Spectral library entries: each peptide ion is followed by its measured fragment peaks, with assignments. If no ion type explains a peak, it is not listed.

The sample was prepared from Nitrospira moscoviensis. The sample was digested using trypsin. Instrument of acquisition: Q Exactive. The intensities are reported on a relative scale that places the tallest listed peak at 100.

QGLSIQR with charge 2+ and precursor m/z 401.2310
60.045 3 immonium S
84.045 15 immonium Q-NH3
86.097 100 immonium L/I
101.071 22 a1+
112.087 4 immonium R-NH3
158.091 7 a2+
168.076 24 b2-H2O+
169.060 9 b2-NH3+
173.128 12 int. LS-CO
175.118 40 y1+
183.112 3 int. LS-H2O
186.086 7 b2+
201.123 4 int. LS
281.159 3 b3-H2O+
282.143 6 b3-NH3+
286.149 11 y2-NH3+
303.176 27 y2+
368.190 3 b4-H2O+
369.176 5 b4-NH3+
392.225 43 precursor-H2O++
416.259 15 y3+
486.268 3 y4-NH3+
503.291 44 y4+
616.374 12 y5+
673.395 6 y6+
P(correct): 0.99

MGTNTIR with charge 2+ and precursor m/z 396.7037
74.060 24 immonium T
86.097 100 immonium L/I
87.056 5 immonium N
104.053 65 immonium M
112.087 21 immonium R-NH3
158.092 13 y1-NH3+
161.074 18 a2+
175.118 42 y1+
189.069 9 b2+
288.202 6 y2+
322.179 6 y6-H2O++
389.248 5 y3+
503.286 7 y4+
661.359 15 y6+
P(correct): 0.99